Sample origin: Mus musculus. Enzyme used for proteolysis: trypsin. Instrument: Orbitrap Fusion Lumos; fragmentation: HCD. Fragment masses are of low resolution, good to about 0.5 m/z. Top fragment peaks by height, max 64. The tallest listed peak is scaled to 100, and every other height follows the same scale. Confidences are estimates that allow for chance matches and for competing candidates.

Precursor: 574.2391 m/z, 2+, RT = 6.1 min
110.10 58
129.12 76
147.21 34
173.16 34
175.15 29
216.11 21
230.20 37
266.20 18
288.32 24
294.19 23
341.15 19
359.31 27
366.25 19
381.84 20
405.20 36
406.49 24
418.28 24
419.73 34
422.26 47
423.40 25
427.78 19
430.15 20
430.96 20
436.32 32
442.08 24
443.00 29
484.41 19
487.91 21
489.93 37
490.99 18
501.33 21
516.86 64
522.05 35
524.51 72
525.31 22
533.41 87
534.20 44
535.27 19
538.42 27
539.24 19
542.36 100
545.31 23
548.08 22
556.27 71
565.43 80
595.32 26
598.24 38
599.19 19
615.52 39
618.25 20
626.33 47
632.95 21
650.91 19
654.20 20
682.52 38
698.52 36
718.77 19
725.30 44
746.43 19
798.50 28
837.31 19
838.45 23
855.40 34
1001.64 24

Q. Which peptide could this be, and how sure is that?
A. DGDNSHVEM[Oxidation]K
Assignment confidence: 99%
Alternatives: none in contention

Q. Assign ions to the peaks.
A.
110.10,Imm-H
129.12,y1-H2O
147.21,y1
173.16,b2
294.19,y2
427.78,b8++
430.96,y7++
516.86,y9++
565.43,precursor-H2O++
626.33,b6
725.30,b7
746.43,y6
837.31,b8-NH3